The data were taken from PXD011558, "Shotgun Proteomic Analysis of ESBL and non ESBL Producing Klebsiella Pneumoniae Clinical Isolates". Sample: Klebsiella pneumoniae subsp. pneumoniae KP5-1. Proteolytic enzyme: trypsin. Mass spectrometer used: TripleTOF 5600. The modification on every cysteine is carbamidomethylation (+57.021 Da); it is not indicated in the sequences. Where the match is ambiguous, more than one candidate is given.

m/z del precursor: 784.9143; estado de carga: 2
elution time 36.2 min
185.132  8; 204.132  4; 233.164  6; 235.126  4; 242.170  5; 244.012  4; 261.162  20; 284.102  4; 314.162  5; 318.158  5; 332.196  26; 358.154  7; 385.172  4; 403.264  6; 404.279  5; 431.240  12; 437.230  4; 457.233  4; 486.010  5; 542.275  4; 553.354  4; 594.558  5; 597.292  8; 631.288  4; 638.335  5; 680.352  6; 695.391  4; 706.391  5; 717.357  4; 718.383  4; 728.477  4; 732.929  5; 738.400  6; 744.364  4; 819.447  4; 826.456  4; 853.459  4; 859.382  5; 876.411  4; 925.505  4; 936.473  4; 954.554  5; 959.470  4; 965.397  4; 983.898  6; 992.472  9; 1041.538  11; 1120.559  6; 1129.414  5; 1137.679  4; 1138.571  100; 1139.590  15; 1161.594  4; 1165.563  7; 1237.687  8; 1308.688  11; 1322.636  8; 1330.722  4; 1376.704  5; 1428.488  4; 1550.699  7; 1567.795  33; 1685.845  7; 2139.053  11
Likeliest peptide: FLAVPSEALVYTMK - good
Error: -11.4 ppm | Explained intensity: 43% | Bonds covered: 6 of 13 | Source protein: Glycine--tRNA ligase beta subunit (glyS, A6TFH4) | Position in protein: 269-282
Labelled peaks: 542.275: y(4); 1041.538: y(9); 1138.571: y(10); 1237.687: y(11); 1308.688: y(12); 261.162: b(2); 332.196: b(3); 744.364: b(7); 936.473: y(8)-H2O; 1120.559: y(10)-H2O; 233.164: a(2); 385.172: internal-PSEA; 1139.590: y(10) M+1